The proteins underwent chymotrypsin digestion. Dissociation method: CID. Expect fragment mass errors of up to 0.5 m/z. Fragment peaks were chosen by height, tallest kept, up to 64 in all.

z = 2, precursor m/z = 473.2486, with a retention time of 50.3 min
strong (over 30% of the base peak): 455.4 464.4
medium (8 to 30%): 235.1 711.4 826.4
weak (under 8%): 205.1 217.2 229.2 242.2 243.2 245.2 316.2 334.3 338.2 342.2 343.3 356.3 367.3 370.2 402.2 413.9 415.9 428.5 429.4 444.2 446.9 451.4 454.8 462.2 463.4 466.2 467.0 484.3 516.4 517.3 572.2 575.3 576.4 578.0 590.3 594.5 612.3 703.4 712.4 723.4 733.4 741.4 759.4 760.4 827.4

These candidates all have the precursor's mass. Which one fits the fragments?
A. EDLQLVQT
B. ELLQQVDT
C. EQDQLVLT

B, i.e. ELLQQVDT. Tally of matched b and y ions: 2 for A, 11 for B and 1 for C.

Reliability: 0.99
Peak identities:
| m/z | ion |
|---|---|
| 235.1 | y2 |
| 334.3 | y3 |
| 462.2 | y4 |
| 356.3 | b3 |
| 612.3 | b5 |
| 711.4 | b6 |
| 826.4 | b7 |
| 217.2 | y2-H2O |
| 316.2 | y3-H2O |
| 444.2 | y4-H2O |
| 572.2 | y5-H2O |
| 338.2 | b3-H2O |
| 464.4 | precursor-H2O++ |
| 712.4 | b6 M+1 |
| 827.4 | b7 M+1 |